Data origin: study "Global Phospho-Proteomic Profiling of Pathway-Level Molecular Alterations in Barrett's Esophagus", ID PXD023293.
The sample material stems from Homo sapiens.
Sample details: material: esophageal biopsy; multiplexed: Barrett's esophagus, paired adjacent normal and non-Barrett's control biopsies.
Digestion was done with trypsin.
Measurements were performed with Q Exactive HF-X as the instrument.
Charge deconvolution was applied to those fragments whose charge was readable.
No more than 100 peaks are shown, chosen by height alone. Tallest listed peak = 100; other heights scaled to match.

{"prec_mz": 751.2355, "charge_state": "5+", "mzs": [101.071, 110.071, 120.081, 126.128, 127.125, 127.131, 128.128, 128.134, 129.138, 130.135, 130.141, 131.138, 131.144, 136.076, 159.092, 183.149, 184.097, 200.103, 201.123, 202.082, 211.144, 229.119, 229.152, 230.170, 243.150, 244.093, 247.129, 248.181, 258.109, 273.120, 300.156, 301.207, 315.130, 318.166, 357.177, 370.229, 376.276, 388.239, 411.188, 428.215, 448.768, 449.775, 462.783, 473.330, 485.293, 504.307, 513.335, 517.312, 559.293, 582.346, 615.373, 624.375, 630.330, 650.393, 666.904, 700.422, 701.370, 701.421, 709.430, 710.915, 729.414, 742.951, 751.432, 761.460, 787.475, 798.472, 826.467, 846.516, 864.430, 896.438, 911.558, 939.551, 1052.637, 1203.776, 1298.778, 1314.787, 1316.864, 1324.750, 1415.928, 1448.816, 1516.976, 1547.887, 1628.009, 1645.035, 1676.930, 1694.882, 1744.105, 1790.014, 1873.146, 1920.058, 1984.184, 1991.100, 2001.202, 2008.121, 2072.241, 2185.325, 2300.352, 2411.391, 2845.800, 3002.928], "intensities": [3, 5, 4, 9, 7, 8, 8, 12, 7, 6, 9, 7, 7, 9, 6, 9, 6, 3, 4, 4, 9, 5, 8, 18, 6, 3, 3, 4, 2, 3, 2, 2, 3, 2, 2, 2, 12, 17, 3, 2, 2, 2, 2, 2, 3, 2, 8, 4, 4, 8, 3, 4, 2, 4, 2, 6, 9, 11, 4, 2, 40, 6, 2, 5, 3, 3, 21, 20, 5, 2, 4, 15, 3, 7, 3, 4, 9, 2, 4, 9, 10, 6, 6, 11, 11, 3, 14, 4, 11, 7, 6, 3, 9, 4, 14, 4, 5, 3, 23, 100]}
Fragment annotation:
m/z 101.07: imm Q
m/z 110.07: imm H
m/z 120.08: imm F
m/z 126.13: tag reporter
m/z 127.13: tag reporter
m/z 127.13: tag reporter
m/z 128.13: tag reporter
m/z 128.13: tag reporter
m/z 129.14: tag reporter
m/z 130.14: tag reporter
m/z 130.14: tag reporter
m/z 131.14: tag reporter
m/z 131.14: tag reporter
m/z 183.15: internal PL-28
m/z 200.10: internal AQ
m/z 201.12: internal IS
m/z 202.08: internal SN
m/z 211.14: internal PL
m/z 229.12: internal DL
m/z 230.17: whole tag
m/z 244.09: internal QD
m/z 258.11: internal QE
m/z 273.12: internal SNA
m/z 300.16: internal DLA
m/z 301.21: b1
m/z 315.13: internal AQD
m/z 357.18: internal QDL
m/z 370.23: b2-18
m/z 376.28: y1
m/z 388.24: b2
m/z 428.22: internal AQDL
m/z 485.29: b3
m/z 513.34: y2
m/z 582.35: b4
m/z 650.39: y3
m/z 701.42: a5
m/z 729.41: b5
m/z 798.47: a6
m/z 826.47: b6
m/z 846.52: y5
m/z 911.56: a7
m/z 939.55: b7
m/z 1052.64: b8
m/z 1203.78: y6
m/z 1316.86: y7
m/z 1324.75: b11
m/z 1415.93: y8
m/z 1516.98: y9
m/z 1628.01: y10-17
m/z 1645.04: y10
m/z 1744.11: y11
m/z 1873.15: y12
m/z 1984.18: y13-17
m/z 2001.20: y13
m/z 2072.24: y14
m/z 2185.33: y15
m/z 2300.35: y16
m/z 2411.39: y17-17
Interpretation: (+229.16)-ASPPFPLISNAQDLAQEVQTVLK(+229.16)PVHHK(+229.16) (confident)
PTMs: a TMT 6/10/11-plex tag on the N-terminus, a TMT 6/10/11-plex tag on K23 and a TMT 6/10/11-plex tag on K28; Calculated mass: 3751.1394 Da; Mass error: +0.5 ppm; Explained intensity: 60%; Bond coverage: 24 of 27; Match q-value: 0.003; Species: Homo sapiens; Neutral mass: 3751.141 Da; Residues the ladder does not order: S9-A11, P24-V25